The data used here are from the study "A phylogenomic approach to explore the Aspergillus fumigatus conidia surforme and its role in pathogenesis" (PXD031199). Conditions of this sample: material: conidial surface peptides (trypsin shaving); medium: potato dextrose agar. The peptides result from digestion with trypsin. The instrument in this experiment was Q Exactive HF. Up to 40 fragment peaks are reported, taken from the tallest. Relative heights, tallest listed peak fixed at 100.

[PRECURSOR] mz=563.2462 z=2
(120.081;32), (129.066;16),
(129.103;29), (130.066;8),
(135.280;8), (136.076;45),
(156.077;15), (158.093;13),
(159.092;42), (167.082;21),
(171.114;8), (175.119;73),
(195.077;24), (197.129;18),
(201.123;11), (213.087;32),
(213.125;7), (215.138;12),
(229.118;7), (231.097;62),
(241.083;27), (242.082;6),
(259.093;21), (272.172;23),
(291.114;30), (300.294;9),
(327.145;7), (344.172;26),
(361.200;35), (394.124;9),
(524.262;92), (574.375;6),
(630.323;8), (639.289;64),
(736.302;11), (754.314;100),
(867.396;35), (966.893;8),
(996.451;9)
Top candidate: EEIDDYWR (99%)
Chemical formula: C50H68N12O18
Calculated monoisotopic mass: 1124.4775 Da
Mass error: +0.3 ppm
Share of listed intensity explained: 68%
Backbone bonds with an ion: 7 of 7
Cleavage: one end was not made by the enzyme
Residues the ladder does not order: none
Ions assigned:
175.119 → y1
361.200 → y2
524.262 → y3
639.289 → y4
754.314 → y5
867.396 → y6
996.451 → y7
259.093 → b2
158.093 → y1-NH3
344.172 → y2-NH3
736.302 → y5-H2O
241.083 → b2-H2O
231.097 → a2
201.123 → internal-ID-CO
229.118 → internal-ID
394.124 → internal-DDY
136.076 → immonium Y
159.092 → immonium W